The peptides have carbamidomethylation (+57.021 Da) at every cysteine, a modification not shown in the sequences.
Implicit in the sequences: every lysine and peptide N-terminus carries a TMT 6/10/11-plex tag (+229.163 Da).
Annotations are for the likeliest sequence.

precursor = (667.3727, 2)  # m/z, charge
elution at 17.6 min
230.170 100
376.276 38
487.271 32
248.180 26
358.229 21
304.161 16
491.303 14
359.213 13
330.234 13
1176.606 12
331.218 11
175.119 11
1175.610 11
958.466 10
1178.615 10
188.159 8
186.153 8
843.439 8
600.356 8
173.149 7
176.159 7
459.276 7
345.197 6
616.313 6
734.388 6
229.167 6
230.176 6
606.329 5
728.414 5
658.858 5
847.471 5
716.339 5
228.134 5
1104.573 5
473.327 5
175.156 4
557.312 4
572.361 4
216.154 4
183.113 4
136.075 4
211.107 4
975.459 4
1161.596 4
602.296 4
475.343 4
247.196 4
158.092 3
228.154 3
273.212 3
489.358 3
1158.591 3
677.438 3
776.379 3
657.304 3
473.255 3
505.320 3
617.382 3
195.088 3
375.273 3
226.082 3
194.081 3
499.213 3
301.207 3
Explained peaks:
230.170 tag ion
330.234 a1
358.229 b1
376.276 y1
459.276 a2
487.271 b2
491.303 y2
572.361 a3
600.356 b3
606.329 y3
658.858 precursor-NH3++
728.414 b4
734.388 y4
843.439 b5
847.471 y5
958.466 b6
Putative IDs: {"QELQDDK": "99%"}
Modifications: only the fixed ones; Formula: C51[13C]8H98N12[15N]2O20; Theoretical neutral mass: 1332.7291 Da; Precursor mass error: +1.3 ppm; Bonds covered: 6 of 6; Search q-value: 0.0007; Taxon: Rattus norvegicus

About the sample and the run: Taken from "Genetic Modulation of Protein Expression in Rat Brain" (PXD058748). organism=Rattus norvegicus. Experimental condition: material: whole brain. Digestion enzyme: trypsin. Fragmentation was carried out by HCD, with Orbitrap Fusion as the instrument.